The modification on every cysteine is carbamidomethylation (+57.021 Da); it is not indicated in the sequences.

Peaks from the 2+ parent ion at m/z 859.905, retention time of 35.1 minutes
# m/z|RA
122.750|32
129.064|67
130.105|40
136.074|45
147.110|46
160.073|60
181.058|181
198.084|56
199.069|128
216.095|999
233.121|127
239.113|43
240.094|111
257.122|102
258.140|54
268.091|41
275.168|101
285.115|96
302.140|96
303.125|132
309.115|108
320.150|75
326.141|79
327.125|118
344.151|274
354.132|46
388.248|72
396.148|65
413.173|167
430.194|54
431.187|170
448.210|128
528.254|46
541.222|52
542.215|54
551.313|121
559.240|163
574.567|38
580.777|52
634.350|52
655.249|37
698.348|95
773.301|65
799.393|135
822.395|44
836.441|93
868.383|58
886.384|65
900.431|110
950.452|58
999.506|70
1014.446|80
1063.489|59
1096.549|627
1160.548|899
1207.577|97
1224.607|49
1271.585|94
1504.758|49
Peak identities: 147.11 = y1 +K, 275.17 = y2 +Q, 388.25 = y3 +L, 551.31 = y4 +Y, 698.35 = y5 +M(+15.99), 799.39 = y6 +T, 900.43 = y7 +T, 1063.49 = y8 +Y, 1160.55 = y9 +P, 580.78 = y9^2+, 216.10 = b2 +SQ, 303.13 = b3 +S, 431.19 = b4 +Q, 559.24 = b5 +Q, 258.14 = y2-NH3, 634.35 = y5-CH4SO, 836.44 = y7-CH4SO, 999.51 = y8-CH4SO, 1096.55 = y9-CH4SO, 1224.61 = y10-CH4SO, 1271.59 = y10-NH3, 198.08 = b2-H2O, 199.07 = b2-NH3, 285.12 = b3-H2O, 413.17 = b4-H2O, 541.22 = b5-H2O, 542.22 = b5-NH3, 257.12 = internal-QQ, 326.14 = internal-QSQ-H2O, 344.15 = internal-QSQ, 773.30 = internal-PYTTM(+15.99)Y, 136.07 = imm Y
Peptide matches:
1. SQSQQPYTTM(+15.99)YLQK (prob. 99%)
Chemical formula: C74H115N19O26S | Cleavages seen: 12 of 13 | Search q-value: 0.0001 | Neutral mass: 1717.795 Da

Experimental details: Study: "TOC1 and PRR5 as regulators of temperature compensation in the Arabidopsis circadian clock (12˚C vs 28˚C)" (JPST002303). The biological material was derived from Arabidopsis thaliana. Proteolysis: trypsin. Tandem mass spectra were obtained on Orbitrap Exploris 480 by means of HCD fragmentation.